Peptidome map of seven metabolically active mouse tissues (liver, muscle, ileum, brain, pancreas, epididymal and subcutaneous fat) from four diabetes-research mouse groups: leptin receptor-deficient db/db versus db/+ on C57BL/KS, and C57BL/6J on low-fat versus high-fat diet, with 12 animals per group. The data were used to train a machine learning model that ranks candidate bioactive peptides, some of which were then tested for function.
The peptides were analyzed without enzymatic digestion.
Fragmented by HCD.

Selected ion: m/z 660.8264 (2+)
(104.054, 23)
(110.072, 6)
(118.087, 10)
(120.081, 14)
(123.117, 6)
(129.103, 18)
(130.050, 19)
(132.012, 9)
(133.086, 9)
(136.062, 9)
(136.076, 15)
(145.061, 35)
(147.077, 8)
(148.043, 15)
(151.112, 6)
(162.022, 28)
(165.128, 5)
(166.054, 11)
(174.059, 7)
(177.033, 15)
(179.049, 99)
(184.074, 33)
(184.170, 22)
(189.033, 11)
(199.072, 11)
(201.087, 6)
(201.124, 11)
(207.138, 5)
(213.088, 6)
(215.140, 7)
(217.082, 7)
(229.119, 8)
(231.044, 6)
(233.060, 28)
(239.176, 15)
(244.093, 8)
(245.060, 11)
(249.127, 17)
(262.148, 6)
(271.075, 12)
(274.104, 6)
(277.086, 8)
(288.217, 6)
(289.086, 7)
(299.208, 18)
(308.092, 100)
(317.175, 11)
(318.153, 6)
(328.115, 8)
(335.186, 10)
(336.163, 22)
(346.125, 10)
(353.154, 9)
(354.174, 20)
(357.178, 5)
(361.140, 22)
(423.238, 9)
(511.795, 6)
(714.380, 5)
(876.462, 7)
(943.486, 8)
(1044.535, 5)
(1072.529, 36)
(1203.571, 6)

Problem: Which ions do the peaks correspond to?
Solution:
y1+ +V: 118.087
y2+ +M: 249.127
y8+: 876.462
b1+ +[Acetyl]-S: 130.050
b2+ +S: 217.082
b3+ +E: 346.125
b6+ +VIR: 714.380
b9+ +GTA: 943.486
b10+ +E: 1072.529
b11+ +M: 1203.571
b2-H2O+: 199.072
b3-H2O+: 328.115
a10+: 1044.535
immonium M: 104.054

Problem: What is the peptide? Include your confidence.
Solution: [Acetyl]-SSEVIRGTAEMV, probability 99%

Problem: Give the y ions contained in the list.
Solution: y1, y2 and y8.

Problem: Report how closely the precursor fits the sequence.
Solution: By calculation the m/z is 660.8268, which means an error of -0.7 ppm.